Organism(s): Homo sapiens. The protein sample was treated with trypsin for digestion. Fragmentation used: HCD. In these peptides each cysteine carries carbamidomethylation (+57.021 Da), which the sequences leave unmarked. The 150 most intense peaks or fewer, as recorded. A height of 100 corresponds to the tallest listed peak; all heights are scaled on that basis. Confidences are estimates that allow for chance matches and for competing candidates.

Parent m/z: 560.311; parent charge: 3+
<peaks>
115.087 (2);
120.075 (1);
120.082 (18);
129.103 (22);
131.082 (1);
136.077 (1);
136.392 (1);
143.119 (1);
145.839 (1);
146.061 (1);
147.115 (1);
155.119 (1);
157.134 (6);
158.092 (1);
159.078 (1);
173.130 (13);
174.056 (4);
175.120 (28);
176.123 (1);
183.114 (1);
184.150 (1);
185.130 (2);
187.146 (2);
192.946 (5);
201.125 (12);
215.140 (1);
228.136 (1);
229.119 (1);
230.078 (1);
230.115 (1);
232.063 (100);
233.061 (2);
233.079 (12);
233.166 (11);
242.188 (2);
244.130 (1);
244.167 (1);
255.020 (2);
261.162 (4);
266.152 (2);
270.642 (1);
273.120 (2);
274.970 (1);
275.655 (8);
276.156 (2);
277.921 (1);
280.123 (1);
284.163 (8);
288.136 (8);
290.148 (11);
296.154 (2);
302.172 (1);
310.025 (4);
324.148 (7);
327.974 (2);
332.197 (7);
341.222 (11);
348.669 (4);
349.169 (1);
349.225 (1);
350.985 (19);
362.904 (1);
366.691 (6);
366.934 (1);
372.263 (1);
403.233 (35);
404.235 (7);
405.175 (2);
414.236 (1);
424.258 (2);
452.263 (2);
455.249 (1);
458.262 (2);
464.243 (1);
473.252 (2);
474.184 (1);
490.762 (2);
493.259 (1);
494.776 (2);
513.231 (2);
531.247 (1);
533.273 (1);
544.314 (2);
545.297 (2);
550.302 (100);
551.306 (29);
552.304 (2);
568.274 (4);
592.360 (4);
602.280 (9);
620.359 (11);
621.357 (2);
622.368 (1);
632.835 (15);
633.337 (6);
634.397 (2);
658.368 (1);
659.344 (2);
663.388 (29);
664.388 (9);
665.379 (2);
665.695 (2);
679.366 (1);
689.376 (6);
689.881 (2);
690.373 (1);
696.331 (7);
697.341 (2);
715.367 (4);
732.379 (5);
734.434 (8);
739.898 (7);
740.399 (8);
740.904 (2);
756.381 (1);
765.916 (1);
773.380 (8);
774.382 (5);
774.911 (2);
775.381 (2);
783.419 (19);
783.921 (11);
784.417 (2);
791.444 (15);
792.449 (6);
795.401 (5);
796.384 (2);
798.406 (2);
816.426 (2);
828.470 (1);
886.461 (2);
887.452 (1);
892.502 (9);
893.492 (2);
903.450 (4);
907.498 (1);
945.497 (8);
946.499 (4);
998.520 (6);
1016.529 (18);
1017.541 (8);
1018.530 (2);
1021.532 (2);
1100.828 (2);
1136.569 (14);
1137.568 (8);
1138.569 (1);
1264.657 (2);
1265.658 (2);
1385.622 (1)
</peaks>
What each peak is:
y1 175.120
y2 290.148
y3 403.233
y4 550.302
y4++ 275.655
y5 663.388
y5++ 332.197
y6 734.434
y7 791.444
y8 892.502
y9 1021.532
y10 1136.569
y11 1264.657
y11++ 632.835
y12++ 689.376
y13++ 739.898
y14++ 783.419
b2 201.125
b3 302.172
b9 945.497
b9++ 473.252
b10 1016.529
y1-NH3 158.092
y2-NH3 273.120
y4-NH3 533.273
y14-NH3++ 774.911
b2-H2O 183.114
b3-H2O 284.163
b9-H2O++ 464.243
b10-H2O 998.520
a2 173.130
TG-CO internal 131.082
AI-CO internal 157.134
TG internal 159.078
AI internal 185.130
TL-CO internal 187.146
TL internal 215.140
ID internal 229.119
TGA internal 230.115
IF-CO internal 233.166
LK internal 242.188
KD internal 244.130
IF internal 261.162
TLKD internal 458.262
immonium F 120.082
y1 isotope 176.123
y4++ isotope 276.156
y3 isotope 404.235
y4 isotope 551.306
y11++ isotope 633.337
y5 isotope 664.388
y12++ isotope 689.881
y13++ isotope 740.399
y13++ 2nd isotope 740.904
y14++ isotope 783.921
y14++ 2nd isotope 784.417
y7 isotope 792.449
b9 isotope 946.499
b10 isotope 1017.541
y10 isotope 1137.568
y10 2nd isotope 1138.569
y11 isotope 1265.658
Peptide call: ISTLKDETGAIFIDR [very high, 99%]
Chemical formula: C74H123N19O25; Bond coverage: 14 of 14; Protein: SH3KBP1-binding protein 1 (SHKBP1, Q8TBC3); Position in protein: 53-67; Measured neutral mass: 1677.911 Da